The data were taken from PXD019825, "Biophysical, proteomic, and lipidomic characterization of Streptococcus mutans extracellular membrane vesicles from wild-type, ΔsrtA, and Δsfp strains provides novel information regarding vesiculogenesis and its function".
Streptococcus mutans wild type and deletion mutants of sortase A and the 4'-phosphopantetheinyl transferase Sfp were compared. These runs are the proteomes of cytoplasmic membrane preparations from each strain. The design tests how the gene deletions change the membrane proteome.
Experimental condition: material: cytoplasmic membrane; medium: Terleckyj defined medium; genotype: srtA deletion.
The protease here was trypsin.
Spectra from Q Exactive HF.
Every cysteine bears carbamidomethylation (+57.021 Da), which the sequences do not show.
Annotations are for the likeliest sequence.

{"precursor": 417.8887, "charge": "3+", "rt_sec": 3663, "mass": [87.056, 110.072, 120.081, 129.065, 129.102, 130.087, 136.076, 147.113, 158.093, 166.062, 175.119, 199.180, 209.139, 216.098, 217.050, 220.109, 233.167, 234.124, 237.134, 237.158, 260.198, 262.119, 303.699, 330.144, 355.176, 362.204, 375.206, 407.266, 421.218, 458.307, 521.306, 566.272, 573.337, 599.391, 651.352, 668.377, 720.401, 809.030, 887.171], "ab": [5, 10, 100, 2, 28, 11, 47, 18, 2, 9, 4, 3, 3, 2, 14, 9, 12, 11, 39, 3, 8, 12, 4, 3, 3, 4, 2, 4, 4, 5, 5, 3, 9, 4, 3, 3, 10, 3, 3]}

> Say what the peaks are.
147.11 is y1, 260.20 is y2, 407.27 is y3, 521.31 is y4, 668.38 is y5, 237.13 is b2, 421.22 is b4, 129.10 is y1-H2O, 130.09 is y1-NH3, 651.35 is y5-NH3, 566.27 is b5-H2O, 209.14 is a2, 234.12 is internal-FN-CO, 262.12 is internal-FN, 87.06 is Imm-N, 110.07 is Imm-H, 120.08 is Imm-F, 136.08 is Imm-Y

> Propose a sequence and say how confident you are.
{"VHPSYFNFLK": "confident"}

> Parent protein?
Lipoprotein (IGS65_006560, A0AAX1K0W3), residues 142 to 151.

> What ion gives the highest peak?
The peak at m/z 120.081 is assigned to Imm-F, which represents the immonium ion of phenylalanine.